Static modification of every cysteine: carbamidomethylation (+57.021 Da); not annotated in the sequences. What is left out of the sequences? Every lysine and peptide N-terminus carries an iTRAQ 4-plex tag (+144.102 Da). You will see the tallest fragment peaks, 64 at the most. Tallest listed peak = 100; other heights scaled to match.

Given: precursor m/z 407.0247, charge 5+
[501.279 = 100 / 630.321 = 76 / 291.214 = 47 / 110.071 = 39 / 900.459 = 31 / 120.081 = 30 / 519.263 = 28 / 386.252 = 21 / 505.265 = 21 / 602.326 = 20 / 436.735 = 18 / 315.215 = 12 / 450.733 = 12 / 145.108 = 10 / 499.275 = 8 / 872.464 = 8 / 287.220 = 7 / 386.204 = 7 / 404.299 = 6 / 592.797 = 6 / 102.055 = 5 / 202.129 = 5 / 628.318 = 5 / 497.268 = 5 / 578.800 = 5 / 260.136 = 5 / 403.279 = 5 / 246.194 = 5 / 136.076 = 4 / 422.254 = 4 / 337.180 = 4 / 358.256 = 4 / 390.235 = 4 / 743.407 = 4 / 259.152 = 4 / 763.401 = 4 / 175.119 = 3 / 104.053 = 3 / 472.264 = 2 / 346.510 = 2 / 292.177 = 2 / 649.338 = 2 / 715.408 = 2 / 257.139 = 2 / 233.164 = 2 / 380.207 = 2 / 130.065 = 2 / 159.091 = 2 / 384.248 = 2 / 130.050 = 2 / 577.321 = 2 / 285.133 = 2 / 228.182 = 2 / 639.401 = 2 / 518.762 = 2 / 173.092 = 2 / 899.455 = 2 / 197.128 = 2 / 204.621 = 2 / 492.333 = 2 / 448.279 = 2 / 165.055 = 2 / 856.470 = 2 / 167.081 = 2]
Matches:
1. FREWHHFLVVNMK 0.99
Modifications: only the fixed ones | Molecular formula: C91[13C]6H143N25[15N]2O19S | Monoisotopic mass: 2030.0916 Da | Precursor error: -2.2 ppm | Intensity explained: 40% | Cleavages seen: 11 of 12 | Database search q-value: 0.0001 | Protein match: Phosphatidylethanolamine-binding protein 1 (Pebp1, P70296) | Protein positions: 81-93 | Order not fixed by the main ion series: none
Peak annotations: immonium E = 102.06, immonium M = 104.05, immonium H = 110.07, immonium F = 120.08, tag ion = 145.11, immonium W = 159.09, y(3)-17(2+) = 260.14, y(1) = 291.21, b(1) = 292.18, b(6)(3+) = 346.51, y(2) = 422.25, b(2) = 448.28, b(5)(2+) = 450.73, b(10)(3+) = 499.28, b(6)(2+) = 519.26, b(3) = 577.32, b(7)(2+) = 592.80, b(8)(2+) = 649.34, b(4) = 763.40, a(5) = 872.46, b(5) = 900.46

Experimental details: Source organism: Mus musculus. The sample: material: sperm; itraq mix: Cmtm4 knockout and wild type. Cleaved with trypsin. MS/MS acquired on Q Exactive.